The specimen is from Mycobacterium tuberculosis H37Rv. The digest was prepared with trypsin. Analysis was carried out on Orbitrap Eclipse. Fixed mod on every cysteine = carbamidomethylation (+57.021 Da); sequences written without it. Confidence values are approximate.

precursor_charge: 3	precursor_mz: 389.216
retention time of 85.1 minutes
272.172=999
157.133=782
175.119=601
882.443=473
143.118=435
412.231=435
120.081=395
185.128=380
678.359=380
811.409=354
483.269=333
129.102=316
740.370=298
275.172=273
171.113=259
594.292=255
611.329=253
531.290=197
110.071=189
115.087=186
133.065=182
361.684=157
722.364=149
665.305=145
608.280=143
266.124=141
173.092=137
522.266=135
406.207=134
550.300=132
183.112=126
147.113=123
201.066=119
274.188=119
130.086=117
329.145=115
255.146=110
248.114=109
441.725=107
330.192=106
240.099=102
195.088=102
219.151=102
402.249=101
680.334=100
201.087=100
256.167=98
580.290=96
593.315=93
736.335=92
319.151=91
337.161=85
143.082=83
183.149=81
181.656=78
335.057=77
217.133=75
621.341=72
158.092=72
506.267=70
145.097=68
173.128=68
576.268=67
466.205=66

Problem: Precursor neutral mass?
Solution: 1164.626 Da, i.e. (m/z − 1.00728) × 3.

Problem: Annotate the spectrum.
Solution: 147.113 [y1 +K], 275.172 [y3 +GA], 412.231 [y4 +H], 483.269 [y5 +A], 611.329 [y6 +Q], 740.370 [y7 +E], 811.409 [y8 +A], 406.207 [y8^2], 882.443 [y9 +A], 441.725 [y9^2], 171.113 [b2 +VA], 129.102 [y1-H2O], 130.086 [y1-NH3], 594.292 [y6-NH3], 722.364 [y7-H2O], 361.684 [y7-H2O^2], 143.118 [a2], 256.167 [int AIA], 266.124 [int AHG], 329.145 [int AEQ], 337.161 [int QAH], 466.205 [int EQAH], 110.071 [imm. H]

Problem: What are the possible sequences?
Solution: VAIAAEQAHGAK (0.99)

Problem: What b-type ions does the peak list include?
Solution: b2.

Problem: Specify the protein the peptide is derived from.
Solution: Thioredoxin-like reductase Rv2466c (Rv2466c, O53193), residues 74 to 85.

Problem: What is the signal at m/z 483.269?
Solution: m/z 483.269 is identified as y5, representing the last 5 residues (AHGAK), charge 1+.